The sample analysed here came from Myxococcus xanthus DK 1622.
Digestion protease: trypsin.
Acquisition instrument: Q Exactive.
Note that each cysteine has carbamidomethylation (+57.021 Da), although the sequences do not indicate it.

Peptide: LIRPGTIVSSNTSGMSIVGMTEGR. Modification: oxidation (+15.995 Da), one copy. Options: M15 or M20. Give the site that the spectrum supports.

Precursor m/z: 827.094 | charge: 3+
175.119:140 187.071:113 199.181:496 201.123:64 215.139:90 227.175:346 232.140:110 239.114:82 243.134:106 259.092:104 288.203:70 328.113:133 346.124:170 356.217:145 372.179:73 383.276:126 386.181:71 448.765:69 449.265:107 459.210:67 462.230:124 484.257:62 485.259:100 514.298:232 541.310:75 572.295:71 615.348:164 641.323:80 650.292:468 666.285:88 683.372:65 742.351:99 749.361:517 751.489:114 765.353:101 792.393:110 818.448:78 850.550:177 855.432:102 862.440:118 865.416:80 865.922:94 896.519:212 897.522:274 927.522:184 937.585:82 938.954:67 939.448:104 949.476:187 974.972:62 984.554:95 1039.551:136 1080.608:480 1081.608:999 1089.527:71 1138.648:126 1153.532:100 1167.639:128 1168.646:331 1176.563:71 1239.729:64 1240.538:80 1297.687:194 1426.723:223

The evidence from y6 at 650.292, y7 at 749.361 and y9 at 949.476 fits M15 and not M20. It is on M15, making the peptide LIRPGTIVSSNTSGM[Oxidation]SIVGMTEGR.

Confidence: secure, 99%
Peak labels:
- y7, 749.361
- a2, 199.181
- y6, 650.292
- b2, 227.175
- y9, 949.476
- b8, 850.550
- y1, 175.119
- b3, 383.276
- b11, 1138.648
- y4, 462.230
- y8, 862.440
- b7, 751.489
- y2, 232.140
- y11, 1153.532
- b9, 937.585
- y12-CH4SO, 1176.563
- b14-H2O++, 683.372
Probably mixed in: LIEESPSPALTPELR, charge 2, m/z 826.45; its peaks: y2 288.203, b3 356.217, b4 485.259, y4 514.298, b5 572.295, y5 615.348, y8 896.519, y10 1080.608, y11 1167.639